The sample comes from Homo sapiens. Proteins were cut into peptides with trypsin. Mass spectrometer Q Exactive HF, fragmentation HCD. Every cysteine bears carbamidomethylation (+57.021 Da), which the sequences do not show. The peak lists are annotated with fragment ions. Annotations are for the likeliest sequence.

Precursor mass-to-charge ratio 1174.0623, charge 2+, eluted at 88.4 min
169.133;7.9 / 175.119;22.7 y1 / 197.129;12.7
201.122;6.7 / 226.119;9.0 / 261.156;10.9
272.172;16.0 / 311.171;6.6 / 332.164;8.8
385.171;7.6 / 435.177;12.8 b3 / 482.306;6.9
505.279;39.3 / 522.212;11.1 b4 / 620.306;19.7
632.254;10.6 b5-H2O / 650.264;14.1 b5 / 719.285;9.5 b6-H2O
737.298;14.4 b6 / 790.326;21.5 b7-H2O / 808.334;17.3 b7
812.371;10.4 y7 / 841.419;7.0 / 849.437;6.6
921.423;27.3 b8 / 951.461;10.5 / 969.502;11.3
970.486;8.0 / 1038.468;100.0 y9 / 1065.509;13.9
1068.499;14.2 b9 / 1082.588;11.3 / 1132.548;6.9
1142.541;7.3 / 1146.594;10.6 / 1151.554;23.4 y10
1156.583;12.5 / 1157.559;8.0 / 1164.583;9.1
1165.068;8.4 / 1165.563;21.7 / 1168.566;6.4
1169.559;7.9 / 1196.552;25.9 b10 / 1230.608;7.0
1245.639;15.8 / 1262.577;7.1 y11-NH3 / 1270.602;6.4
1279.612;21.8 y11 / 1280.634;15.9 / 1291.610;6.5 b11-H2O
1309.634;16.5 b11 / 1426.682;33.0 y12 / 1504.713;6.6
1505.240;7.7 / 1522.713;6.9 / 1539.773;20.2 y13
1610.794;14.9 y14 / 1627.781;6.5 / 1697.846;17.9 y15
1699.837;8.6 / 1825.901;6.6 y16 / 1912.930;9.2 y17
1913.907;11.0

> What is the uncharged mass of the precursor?
Evaluating 2 × (m/z − 1.00728) gives 2346.110 Da.

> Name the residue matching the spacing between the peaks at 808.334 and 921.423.
Between the peaks lies a gap of 113.089, matching leucine or isoleucine (L/I), for which the residue mass is 113.084.

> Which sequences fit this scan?
1. (-17.03)-QWHSQSALFQIPEYSMGQAR [0.90]